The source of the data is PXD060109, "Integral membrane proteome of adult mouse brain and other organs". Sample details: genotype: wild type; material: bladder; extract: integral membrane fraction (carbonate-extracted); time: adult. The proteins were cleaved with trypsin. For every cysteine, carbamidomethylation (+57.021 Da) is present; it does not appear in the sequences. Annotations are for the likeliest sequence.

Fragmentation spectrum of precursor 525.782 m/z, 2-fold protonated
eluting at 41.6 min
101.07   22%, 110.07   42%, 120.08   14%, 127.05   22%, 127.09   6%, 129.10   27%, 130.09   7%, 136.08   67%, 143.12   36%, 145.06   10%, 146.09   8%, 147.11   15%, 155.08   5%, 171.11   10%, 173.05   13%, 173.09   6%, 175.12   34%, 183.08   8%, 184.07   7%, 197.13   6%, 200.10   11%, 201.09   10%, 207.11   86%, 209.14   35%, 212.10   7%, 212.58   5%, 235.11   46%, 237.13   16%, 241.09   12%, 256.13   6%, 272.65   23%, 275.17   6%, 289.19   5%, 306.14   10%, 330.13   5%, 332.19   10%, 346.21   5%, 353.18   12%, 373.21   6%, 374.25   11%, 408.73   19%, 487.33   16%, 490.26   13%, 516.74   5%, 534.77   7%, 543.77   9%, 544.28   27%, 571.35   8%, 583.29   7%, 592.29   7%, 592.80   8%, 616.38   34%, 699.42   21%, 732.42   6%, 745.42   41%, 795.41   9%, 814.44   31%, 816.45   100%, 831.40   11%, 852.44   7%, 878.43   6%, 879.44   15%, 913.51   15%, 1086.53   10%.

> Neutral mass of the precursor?
Subtract 1.00728 from the m/z and multiply the result by 2: 1049.549 Da.

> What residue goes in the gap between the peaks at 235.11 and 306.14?
The gap comes to 71.03. The residue that fits is alanine (A), residue mass 71.04.

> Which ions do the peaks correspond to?
- y1+ +R, 175.12
- y3+ +AK, 374.25
- y4+ +L, 487.33
- y5+ +E, 616.38
- y6+ +E, 745.42
- y6++, 373.21
- y7+ +A, 816.45
- y7++, 408.73
- y8++ +Y, 490.26
- b2+ +AY, 235.11
- b3+ +A, 306.14
- a2+, 207.11
- internal AE-CO, 173.09
- internal AE-H2O, 183.08
- internal AE, 201.09
- internal AEE, 330.13
- immonium Y, 136.08

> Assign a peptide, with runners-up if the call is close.
AYAEELAKR [99%]

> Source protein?
Very-long-chain 3-oxoacyl-CoA reductase (Hsd17b12, O70503), residues 65 to 73; the same sequence is also encoded elsewhere (other genes: 1).

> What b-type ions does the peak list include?
b2 and b3.